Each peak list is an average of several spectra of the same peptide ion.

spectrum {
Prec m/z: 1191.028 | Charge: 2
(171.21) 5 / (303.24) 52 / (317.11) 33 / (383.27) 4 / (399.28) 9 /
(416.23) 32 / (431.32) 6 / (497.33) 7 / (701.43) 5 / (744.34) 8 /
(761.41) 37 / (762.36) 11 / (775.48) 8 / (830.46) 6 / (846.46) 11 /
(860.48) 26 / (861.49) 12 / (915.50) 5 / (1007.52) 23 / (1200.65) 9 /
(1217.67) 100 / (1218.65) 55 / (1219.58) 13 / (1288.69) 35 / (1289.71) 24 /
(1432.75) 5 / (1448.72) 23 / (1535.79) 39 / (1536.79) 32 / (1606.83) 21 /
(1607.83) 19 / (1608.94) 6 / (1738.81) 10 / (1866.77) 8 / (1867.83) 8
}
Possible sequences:
1) NSDVVEMASC(+57.02)APLFVNDNDQR (prob. 99%)
Molecular formula: C97H153N29O37S2; Backbone bonds with an ion: 12 of 20; Residues whose order the peaks leave open: N1-D3, E6-M7, P12-L13, N16-D19, Q20-R21
Explained peaks:
- 303.24: y(2)
- 317.11: b(3)
- 399.28: b(4)-NH3
- 416.23: b(4)
- 497.33: b(5)-H2O
- 744.34: y(6)-NH3
- 761.41: y(6)
- 762.36: y(6) isotope
- 775.48: b(7)
- 846.46: b(8)
- 860.48: y(7)
- 861.49: y(7) isotope
- 915.50: b(9)-H2O
- 1007.52: y(8)
- 1200.65: y(10)-NH3
- 1217.67: y(10)
- 1218.65: y(10) isotope
- 1288.69: y(11)
- 1289.71: y(11) isotope
- 1448.72: y(12)
- 1535.79: y(13)
- 1536.79: y(13) isotope
- 1606.83: y(14)
- 1607.83: y(14) isotope
- 1866.77: y(16)
- 1867.83: y(16) isotope

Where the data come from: The sample was obtained from Zea mays. The data were collected using HCD fragmentation. Fragment masses are of low resolution, good to about 0.5 m/z.